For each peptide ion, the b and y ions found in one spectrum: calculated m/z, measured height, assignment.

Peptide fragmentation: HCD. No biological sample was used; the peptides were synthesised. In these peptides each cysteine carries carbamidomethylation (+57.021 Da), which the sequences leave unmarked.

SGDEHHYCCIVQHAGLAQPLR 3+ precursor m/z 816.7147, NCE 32
175.119[27] [y1]
288.203[13] [y2]
385.256[20] [y3]
481.780[33] [y9(2+)]
493.675[14] [b8(2+)]
513.314[5] [y4]
526.189[22] [b5]
545.809[5] [y10(2+)]
573.690[41] [b9(2+)]
584.352[20] [y5]
595.344[4] [y11(2+)]
630.232[19] [b10(2+)]
663.248[27] [b6]
679.766[11] [b11(2+)]
697.436[8] [y6]
743.796[10] [b12(2+)]
754.457[96] [y7]
811.916[6] [y14(2+)]
825.494[100] [y8]
826.311[14] [b7]
847.844[4] [b14(2+)]
876.354[4] [b15(2+)]
893.448[8] [y15(2+)]
961.977[16] [y16(2+)]
962.553[59] [y9]
968.415[4] [b17(2+)]
986.342[11] [b8]
1090.612[33] [y10]
1146.373[15] [b9]
1189.680[13] [y11]
1259.457[15] [b10]
1358.525[19] [b11]
1486.584[18] [b12]

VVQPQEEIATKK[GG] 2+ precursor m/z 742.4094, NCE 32
199.144[27] [b2]
261.156[19] [y1]
327.203[21] [b3]
389.251[21] [y2]
490.298[25] [y3]
530.785[2] [y8(2+)]
561.336[34] [y4]
579.312[48] [y9(2+)]
643.341[2] [y10(2+)]
674.420[20] [y5]
803.462[14] [y6]
932.505[22] [y7]
1060.563[9] [y8]
1157.616[100] [y9]
1285.675[3] [y10]

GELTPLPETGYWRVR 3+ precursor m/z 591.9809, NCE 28
175.119[2] [y1]
187.071[11] [b2]
300.155[8] [b3]
401.203[12] [b4]
469.254[2] [y7(2+)]
582.301[23] [y9(2+)]
638.844[4] [y10(2+)]
687.370[100] [y11(2+)]
737.894[22] [y12(2+)]
794.436[11] [y13(2+)]

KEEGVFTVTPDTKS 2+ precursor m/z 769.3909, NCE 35
234.145[59] [y2]
258.145[28] [b2]
335.193[62] [y3]
387.187[37] [b3]
444.209[6] [b4]
450.219[12] [y4]
496.258[6] [b9(2+)]
543.277[56] [b5]
547.272[100] [y5]
648.320[37] [y6]
690.346[22] [b6]
747.388[9] [y7]
791.393[19] [b7]
848.436[12] [y8]
890.462[22] [b8]
991.509[19] [b9]
995.504[16] [y9]
1151.594[6] [y11]
1203.589[9] [b11]
1280.637[3] [y12]

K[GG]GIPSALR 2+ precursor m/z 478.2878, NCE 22
175.119[4] [y1]
288.203[2] [y2]
300.167[9] [b2]
359.240[1] [y3]
413.251[78] [b3]
446.272[3] [y4]
510.303[2] [b4]
543.325[100] [y5]
656.409[12] [y6]
668.373[1] [b6]
713.430[9] [y7]
781.457[3] [b7]

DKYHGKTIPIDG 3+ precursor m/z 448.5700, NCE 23
191.066[78] [y2]
244.129[2] [b2]
272.629[3] [b4(2+)]
304.150[1] [y3]
401.203[5] [y4]
407.193[1] [b3]
472.253[24] [b8(2+)]
520.780[28] [b9(2+)]
544.251[4] [b4]
577.322[100] [b10(2+)]
634.835[16] [b11(2+)]
943.500[4] [b8]

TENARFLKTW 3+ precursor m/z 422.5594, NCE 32
205.097[82] [y1]
231.098[25] [b2]
306.145[100] [y2]
425.750[3] [y6(2+)]
434.240[15] [y3]
461.269[16] [y7(2+)]
480.767[44] [b8(2+)]
518.290[56] [y8(2+)]
531.291[5] [b9(2+)]
572.279[5] [b5]
582.812[44] [y9(2+)]
719.347[4] [b6]
832.431[6] [b7]
850.493[10] [y6]
921.531[5] [y7]
960.526[9] [b8]

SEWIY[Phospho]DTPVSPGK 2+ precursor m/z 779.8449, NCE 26
147.113[8] [y1]
204.134[3] [y2]
217.082[10] [b2]
301.187[38] [y3]
388.219[27] [y4]
403.161[37] [b3]
516.245[8] [b4]
578.768[10] [y10(2+)]
584.340[23] [y6]
671.808[100] [y11(2+)]
685.388[10] [y7]
759.275[5] [b5]
800.415[16] [y8]
975.350[5] [b7]
1043.444[61] [y9]
1156.529[30] [y10]
1342.608[10] [y11]

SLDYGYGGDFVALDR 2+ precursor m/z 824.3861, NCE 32
175.119[18] [y1]
201.123[28] [b2]
290.146[7] [y2]
316.150[47] [b3]
403.230[5] [y3]
474.267[18] [y4]
479.214[1] [b4]
536.235[4] [b5]
556.772[1] [y10(2+)]
573.336[6] [y5]
699.298[2] [b6]
720.404[25] [y6]
835.431[5] [y7]
892.452[20] [y8]
949.474[100] [y9]
1112.537[33] [y10]
1169.559[75] [y11]
1332.622[19] [y12]
1447.649[18] [y13]

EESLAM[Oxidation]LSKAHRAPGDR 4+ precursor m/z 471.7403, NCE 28
175.119[6] [y1]
259.092[2] [b2]
365.532[3] [y10(3+)]
403.227[4] [y11(3+)]
404.712[3] [y7(2+)]
440.231[7] [y8(2+)]
452.238[20] [y12(3+)]
475.918[100] [y13(3+)]
504.278[5] [y9(2+)]
513.612[22] [y14(3+)]
515.257[1] [y5]
542.623[44] [y15(3+)]
547.794[18] [y10(2+)]
585.637[2] [y16(3+)]
604.336[26] [y11(2+)]
677.854[8] [y12(2+)]
713.373[14] [y13(2+)]

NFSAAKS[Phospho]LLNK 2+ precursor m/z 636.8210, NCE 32
147.113[47] [y1]
261.156[67] [y2]
262.119[100] [b2]
349.151[25] [b3]
374.240[17] [y3]
487.324[21] [y4]
491.225[18] [b5]
506.265[34] [y9(2+)]
579.800[25] [y10(2+)]
619.320[13] [b6]
654.322[12] [y5]
853.454[18] [y7]
924.491[26] [y8]
1011.523[39] [y9]

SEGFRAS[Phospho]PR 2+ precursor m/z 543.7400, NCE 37
175.119[24] [y1]
217.082[11] [b2]
272.172[100] [y2]
274.103[4] [b3]
435.703[2] [y7(2+)]
577.273[10] [b5]
648.310[3] [b6]
870.398[1] [y7]